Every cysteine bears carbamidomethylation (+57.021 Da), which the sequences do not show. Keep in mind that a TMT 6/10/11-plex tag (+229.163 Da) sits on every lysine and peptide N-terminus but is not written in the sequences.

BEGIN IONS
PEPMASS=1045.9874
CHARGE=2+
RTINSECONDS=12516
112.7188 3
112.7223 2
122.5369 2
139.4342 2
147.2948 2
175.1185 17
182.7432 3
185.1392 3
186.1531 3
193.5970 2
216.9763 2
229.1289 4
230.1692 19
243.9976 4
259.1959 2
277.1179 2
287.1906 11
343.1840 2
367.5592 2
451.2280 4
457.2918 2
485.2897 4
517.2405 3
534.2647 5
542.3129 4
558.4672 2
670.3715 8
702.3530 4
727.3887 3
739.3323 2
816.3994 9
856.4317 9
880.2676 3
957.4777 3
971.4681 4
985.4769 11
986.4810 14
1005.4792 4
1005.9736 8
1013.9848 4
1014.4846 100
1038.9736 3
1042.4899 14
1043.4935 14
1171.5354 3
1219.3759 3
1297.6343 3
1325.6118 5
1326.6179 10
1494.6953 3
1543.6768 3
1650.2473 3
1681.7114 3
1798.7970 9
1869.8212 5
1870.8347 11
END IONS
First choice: GPTGQGEEPENPAM[+15.9949]FER (almost certain, 99%)
PTMs: oxidation on M14 | Chemical formula: C85[13C]4H136N23[15N]O32S | Explained intensity: 43% | Bond coverage: 10 of 16 | Protein match: Flagellar associated protein (CHLRE_12g536600v5, A0A2K3D574) | Species: Chlamydomonas reinhardtii | Neutral mass: 2089.960 Da | Residues whose order the peaks leave open: P2-T3, P9-N11, P12-M14, F15-E16
Fragment matches:
mz,ion
175.12,y1
451.23,y3
287.19,b1
485.29,b3
542.31,b4
670.37,b5
727.39,b6
856.43,b7
985.48,b8
1325.61,b11
534.26,y4-CH4SO
702.35,y6-CH4SO
816.40,y7-CH4SO
1042.49,y9-CH4SO
1171.54,y10-CH4SO
259.20,a1
457.29,a3
957.48,a8
1013.98,prec-CH4SO²⁺
230.17,tag ion
986.48,b8 iso1
1043.49,y9-CH4SO iso1

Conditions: This one is from Chlamydomonas reinhardtii. The sample: method: TMT 6-plex, Q Exactive Plus. Protein digestion was performed with trypsin. Fragmentation used: HCD.